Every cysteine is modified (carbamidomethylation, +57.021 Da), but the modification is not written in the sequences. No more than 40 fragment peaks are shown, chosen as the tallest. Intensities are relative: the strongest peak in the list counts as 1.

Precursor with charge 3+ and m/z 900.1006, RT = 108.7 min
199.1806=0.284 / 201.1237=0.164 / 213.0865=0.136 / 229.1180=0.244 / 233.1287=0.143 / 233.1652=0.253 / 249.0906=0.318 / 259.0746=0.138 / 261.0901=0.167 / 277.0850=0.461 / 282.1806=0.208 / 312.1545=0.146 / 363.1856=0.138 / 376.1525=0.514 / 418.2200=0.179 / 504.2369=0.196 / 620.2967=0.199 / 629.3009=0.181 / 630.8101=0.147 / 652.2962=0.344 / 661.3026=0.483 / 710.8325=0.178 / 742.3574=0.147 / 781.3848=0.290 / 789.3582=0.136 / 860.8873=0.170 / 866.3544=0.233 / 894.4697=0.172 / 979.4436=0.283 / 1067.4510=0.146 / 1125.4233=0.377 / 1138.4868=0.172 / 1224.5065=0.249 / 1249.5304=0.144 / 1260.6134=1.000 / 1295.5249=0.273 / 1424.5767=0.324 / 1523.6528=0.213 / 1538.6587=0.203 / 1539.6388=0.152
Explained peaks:
  363.1856 y3
  866.3544 y7
  979.4436 y8
  1260.6134 y11
  630.8101 y11++
  504.2369 b9++
  661.3026 b13-H2O++
  710.8325 b14-H2O++
  282.1806 internal PAI
Best hit: NSLHM[Oxidation]GTIHSGSTVPAILNEMETDK - low, 60%
Neutral mass: 2697.280 Da

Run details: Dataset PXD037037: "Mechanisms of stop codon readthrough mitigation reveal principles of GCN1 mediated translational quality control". The study covers Caenorhabditis elegans and Homo sapiens. The proteins were cleaved with trypsin. Fragment spectra were generated by HCD and measured on Q Exactive HF.